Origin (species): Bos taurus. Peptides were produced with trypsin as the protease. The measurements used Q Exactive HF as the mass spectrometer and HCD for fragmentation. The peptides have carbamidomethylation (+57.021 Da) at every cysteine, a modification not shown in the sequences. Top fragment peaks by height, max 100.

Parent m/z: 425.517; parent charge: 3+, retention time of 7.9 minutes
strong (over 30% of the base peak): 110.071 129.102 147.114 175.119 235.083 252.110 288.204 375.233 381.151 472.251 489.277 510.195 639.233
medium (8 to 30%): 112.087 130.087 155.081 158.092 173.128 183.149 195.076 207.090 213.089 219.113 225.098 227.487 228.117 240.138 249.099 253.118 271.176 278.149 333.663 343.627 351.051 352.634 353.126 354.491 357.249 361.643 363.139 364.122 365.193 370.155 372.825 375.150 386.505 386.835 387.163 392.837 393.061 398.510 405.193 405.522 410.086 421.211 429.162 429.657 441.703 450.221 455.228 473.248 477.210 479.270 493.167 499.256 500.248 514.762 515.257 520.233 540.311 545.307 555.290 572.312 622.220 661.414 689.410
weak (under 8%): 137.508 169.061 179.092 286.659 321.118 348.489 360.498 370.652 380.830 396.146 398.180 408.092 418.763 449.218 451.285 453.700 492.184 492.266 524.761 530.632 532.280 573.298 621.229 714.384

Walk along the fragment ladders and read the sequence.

The 3+ precursor at m/z 425.517 corresponds to a neutral mass of 1273.529 Da.

y ions, from the C-terminus, starting at water plus a proton (19.018):
y1 175.119: +156.101 = R
y2 288.204: +113.085 = L/I
y3 375.233: +87.029 = S
y4 489.277: +114.044 = N
Whole peptide (MH+) minus the last y ion: 785.26 = a stretch of undetermined residues

Starting from a proton (1.007), the b series reads from the N-terminus:
b2 252.110: +251.103 = perhaps H + N (order unknown)
b3 381.151: +129.041 = E
b4 510.195: +129.044 = E
b5 639.233: +129.038 = E

Joining the ladders at b 639.233 and y 489.277: 147.03 = M(+15.99)

What the steps support is (251.103 Da)EEEM(ox)NSLR; they leave the rest open. Read L as L or I.

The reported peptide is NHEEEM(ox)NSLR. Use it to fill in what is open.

251.103: NH, 251.102 by calculation
Its calculated mass is 1273.536 Da, and the precursor gives 1273.529.

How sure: secure, 99%
Fragment annotation:
  175.119 y1
  288.204 y2
  375.233 y3
  489.277 y4
  252.110 b2
  381.151 b3
  510.195 b4
  639.233 b5
  158.092 y1-NH3
  271.176 y2-NH3
  472.251 y4-NH3
  572.312 y5-CH4SO
  235.083 b2-NH3
  363.139 b3-H2O
  364.122 b3-NH3
  492.184 b4-H2O
  493.167 b4-NH3
  621.229 b5-H2O
  622.220 b5-NH3
  110.071 Imm-H
  112.087 Imm-R-NH3